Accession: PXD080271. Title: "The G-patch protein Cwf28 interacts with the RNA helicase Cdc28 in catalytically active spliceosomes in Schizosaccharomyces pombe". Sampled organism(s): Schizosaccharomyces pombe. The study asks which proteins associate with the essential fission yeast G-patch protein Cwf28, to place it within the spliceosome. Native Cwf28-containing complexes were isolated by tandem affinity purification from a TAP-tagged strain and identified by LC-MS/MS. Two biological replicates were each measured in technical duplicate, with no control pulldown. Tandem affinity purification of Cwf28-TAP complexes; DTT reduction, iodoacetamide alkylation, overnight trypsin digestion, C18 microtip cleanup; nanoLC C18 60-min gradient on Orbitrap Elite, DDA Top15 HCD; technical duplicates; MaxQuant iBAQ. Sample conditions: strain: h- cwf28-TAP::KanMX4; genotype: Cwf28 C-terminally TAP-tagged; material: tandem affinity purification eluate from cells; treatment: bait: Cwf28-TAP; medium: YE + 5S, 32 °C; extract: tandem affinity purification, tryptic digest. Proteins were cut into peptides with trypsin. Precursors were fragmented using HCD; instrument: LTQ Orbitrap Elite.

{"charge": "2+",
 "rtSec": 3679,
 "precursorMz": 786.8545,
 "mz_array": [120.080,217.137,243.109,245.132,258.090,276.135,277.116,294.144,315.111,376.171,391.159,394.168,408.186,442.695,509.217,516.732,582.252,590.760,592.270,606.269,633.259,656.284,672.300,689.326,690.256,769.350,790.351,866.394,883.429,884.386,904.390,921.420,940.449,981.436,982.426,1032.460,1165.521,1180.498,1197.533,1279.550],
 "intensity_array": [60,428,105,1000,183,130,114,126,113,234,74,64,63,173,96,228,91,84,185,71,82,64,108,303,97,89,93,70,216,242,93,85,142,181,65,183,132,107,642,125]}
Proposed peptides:
1) MIMPC[Carbamidomethyl]GPPPPSNQF 99%
Modifications: carbamidomethylation on C5
Molecular formula: C69H105N17O19S3
Bond coverage: 8 of 13
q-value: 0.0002
Protein match: Uncharacterized protein C211.05 (SPBC211.05, Q9P7R6)
Protein positions: 72-85
Order taken from the database: M1-I2, P4-C5, P10-S11, Q13-F14
What each peak is: immonium F (120.080); a2 (217.137); NQ internal (243.109); b2 (245.132); PC[Carbamidomethyl] internal (258.090); y2-18 (276.135); y2-17 (277.116); y2 (294.144); PC[Carbamidomethyl]G internal (315.111); b3 (376.171); y3-17 (391.159); y3 (408.186); PC[Carbamidomethyl]GPP internal (509.217); y5 (592.270); PC[Carbamidomethyl]GPPP internal (606.269); b5 (633.259); y6-17 (672.300); y6 (689.326); y7-17 (769.350); y8-17 (866.394); y8 (883.429); b8 (884.386); y9 (940.449); b9 (981.436); b11 (1165.521); y11-17 (1180.498); y11 (1197.533); b12 (1279.550)